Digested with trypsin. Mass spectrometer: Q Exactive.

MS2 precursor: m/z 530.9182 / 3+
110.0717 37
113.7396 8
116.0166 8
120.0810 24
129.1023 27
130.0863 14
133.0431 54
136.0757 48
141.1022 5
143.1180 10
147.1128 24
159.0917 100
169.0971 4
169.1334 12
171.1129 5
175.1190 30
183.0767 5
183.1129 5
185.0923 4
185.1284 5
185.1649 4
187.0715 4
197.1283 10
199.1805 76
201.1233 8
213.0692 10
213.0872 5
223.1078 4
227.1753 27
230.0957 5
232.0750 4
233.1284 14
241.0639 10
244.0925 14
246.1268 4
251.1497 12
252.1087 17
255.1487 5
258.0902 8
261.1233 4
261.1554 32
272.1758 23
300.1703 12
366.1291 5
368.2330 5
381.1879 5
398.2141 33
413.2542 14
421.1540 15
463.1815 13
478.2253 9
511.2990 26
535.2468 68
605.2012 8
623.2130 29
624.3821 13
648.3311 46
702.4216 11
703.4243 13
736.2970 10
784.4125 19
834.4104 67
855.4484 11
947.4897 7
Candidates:
* C[+57.0215]PYSDIAC[+57.0215]LLHNK	0.99
Theoretical neutral mass: 1589.7330 Da
Precursor error: -0.2 ppm
Observed mass: 1589.733 Da
Fragment matches: 110.0717 = Imm-H; 129.1023 = y1-H2O; 130.0863 = y1-NH3; 133.0431 = a1; 136.0757 = Imm-Y; 147.1128 = y1; 230.0957 = a2; 258.0902 = b2; 261.1554 = y2; 366.1291 = internal YSD; 381.1879 = y3-NH3; 398.2141 = y3; 421.1540 = b3; 463.1815 = internal PYSD; 511.2990 = y4; 605.2012 = b5-H2O; 623.2130 = b5; 624.3821 = y5; 736.2970 = b6; 784.4125 = y6; 855.4484 = y7